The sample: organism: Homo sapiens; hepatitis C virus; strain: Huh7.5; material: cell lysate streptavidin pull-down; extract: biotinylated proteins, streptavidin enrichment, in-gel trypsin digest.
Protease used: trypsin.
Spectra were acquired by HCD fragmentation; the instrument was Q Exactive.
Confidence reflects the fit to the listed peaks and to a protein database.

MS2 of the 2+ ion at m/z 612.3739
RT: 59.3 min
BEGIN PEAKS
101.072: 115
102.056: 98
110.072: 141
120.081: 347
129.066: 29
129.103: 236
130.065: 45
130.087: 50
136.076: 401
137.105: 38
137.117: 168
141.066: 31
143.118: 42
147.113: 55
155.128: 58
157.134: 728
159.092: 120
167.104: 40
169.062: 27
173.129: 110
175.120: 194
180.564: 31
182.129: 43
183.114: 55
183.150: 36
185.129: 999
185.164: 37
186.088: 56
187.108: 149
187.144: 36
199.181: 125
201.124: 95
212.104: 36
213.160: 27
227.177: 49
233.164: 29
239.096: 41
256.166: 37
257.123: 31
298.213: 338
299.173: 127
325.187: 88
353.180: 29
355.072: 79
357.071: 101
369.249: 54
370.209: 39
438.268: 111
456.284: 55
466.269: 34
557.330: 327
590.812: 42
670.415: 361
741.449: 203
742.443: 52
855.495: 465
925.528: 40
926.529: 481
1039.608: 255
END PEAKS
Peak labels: 157.134 is a2, 185.129 is b2, 186.088 is internal AN, 199.181 is internal LL-CO, 227.177 is internal LL, 257.123 is internal ANA, 298.213 is b3, 299.173 is internal LAN, 369.249 is b4, 370.209 is internal LANA, 438.268 is y4-H2O, 456.284 is y4, 466.269 is b5-NH3, 557.330 is y5, 670.415 is y6, 741.449 is y7, 855.495 is b9, 926.529 is b10, 1039.608 is b11
Top candidate: ALLANALTSALR[Label:13C(6)15N(4)] - near certain, 99%
Mods: a heavy SILAC label on R12; Chemical formula: C47[13C]6H96N12[15N]4O16; Mass error: +4.9 ppm; Bonds covered: 10 of 11; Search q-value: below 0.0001; From protein: Transmembrane protein 33 (TMEM33, P57088); Measured neutral mass: 1222.733 Da